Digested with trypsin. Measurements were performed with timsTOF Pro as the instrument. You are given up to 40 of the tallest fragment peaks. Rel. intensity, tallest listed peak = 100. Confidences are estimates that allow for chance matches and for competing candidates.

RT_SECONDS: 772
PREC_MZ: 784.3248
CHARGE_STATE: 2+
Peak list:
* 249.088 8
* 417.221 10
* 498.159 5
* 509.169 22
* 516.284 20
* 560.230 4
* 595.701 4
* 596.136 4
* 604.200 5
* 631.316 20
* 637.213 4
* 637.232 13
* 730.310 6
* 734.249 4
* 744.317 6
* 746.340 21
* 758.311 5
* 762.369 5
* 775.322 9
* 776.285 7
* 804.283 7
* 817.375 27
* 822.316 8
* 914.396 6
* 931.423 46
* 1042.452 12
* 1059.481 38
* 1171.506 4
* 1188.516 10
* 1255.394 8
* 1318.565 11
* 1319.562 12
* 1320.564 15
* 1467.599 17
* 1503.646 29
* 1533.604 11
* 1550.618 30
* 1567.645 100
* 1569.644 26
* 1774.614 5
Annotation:
b2 249.088
y3 417.221
b4 509.169
y4 516.284
y5 631.316
b5 637.232
b6-NH3 734.249
y6 746.340
b7-CH4SO 758.311
p-H2O^2+ 775.322
y7 817.375
b7 822.316
y8-NH3 914.396
y8 931.423
y9-NH3 1042.452
y9 1059.481
y10-NH3 1171.506
y10 1188.516
y11 1319.562
y11 iso1 1320.564
p 1567.645
Best candidate: TM[+15.9949]MEQNADDVQNR, 99%
Elemental formula: C59H98N20O26S2
Theoretical neutral mass: 1566.6403 Da
Mass error: -3.3 ppm
Backbone bonds with an ion: 9 of 12
Protein: Apolipoprotein Eb (apoeb, A0A1S3N6Y0)
Stretches of unproven order: T1-M2, Q11-R13